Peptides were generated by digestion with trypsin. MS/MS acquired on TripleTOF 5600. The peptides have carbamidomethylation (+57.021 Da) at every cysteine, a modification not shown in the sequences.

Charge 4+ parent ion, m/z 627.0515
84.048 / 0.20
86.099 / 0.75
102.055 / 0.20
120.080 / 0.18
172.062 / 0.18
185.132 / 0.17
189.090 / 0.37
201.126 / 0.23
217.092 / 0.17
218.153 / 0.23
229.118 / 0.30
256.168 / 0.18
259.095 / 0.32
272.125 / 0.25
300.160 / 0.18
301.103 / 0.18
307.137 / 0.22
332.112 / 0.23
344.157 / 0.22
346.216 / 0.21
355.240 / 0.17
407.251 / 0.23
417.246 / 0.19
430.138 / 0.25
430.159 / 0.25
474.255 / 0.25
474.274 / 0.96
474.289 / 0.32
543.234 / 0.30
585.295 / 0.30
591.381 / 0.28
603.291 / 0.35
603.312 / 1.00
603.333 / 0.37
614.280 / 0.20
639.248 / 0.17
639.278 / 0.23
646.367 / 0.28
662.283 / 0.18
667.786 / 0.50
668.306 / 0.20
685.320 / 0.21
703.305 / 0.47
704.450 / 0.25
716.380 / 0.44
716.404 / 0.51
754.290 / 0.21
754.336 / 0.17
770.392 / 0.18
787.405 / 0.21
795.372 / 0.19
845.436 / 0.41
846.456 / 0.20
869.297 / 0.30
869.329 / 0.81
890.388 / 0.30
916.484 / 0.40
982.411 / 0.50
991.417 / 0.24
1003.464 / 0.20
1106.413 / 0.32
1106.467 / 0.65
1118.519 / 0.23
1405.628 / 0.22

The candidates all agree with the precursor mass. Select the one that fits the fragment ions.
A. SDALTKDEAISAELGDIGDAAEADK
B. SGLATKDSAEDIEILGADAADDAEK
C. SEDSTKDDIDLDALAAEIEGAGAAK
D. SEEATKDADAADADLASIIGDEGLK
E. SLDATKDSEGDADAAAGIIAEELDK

C

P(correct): 99%
Peak annotations: imm(L/I) (86.099); imm(E) (102.055); a2 (189.090); y2-NH3 (201.126); y2 (218.153); internal-ALA (256.168); internal-AAE (272.125); internal-LDA (300.160); b3 (332.112); y4 (346.216); y5 (417.246); y6 (474.274); y7-H2O (585.295); y7 (603.312); b12++ (667.786); b13++ (703.305); y8 (716.404); b15++ (795.372); y9 (845.436); y10 (916.484); b9 (991.417); b10 (1106.467); b13 (1405.628)